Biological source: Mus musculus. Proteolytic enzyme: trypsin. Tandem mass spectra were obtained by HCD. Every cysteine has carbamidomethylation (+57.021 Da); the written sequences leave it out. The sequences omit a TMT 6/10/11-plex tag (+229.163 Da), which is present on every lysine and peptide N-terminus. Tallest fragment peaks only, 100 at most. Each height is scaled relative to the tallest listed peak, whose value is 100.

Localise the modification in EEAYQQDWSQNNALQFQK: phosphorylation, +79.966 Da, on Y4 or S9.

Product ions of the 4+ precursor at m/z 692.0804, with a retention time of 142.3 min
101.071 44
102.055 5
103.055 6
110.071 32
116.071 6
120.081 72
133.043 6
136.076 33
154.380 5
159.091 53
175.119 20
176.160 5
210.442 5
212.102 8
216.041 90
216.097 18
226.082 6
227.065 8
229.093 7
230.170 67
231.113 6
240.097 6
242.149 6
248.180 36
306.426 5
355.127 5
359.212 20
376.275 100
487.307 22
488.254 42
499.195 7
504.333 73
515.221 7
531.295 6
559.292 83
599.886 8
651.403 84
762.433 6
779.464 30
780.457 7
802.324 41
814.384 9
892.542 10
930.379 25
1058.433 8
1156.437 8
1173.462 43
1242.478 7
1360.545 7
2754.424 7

Ion(s) b4 at 802.324, b5 at 930.379 and b7 at 1173.462: match for Y4, no match for S9. The modified site is Y4, giving EEAY(ph)QQDWSQNNALQFQK.

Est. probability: 0.99
Labelled peaks:
imm. Q 101.071
imm. E 102.055
imm. F 120.081
imm. Y 136.076
imm. W 159.091
imm. Y(ph) 216.041
internal SQ 216.097
internal NN 229.093
intact tag 230.170
internal LQ 242.149
b1 359.212
y1 376.275
y2-NH3 487.307
b2 488.254
y2 504.333
a3 531.295
b3 559.292
y3 651.403
y4-NH3 762.433
y4 779.464
b4 802.324
y5 892.542
b5 930.379
b6 1058.433
b7-NH3 1156.437
b7 1173.462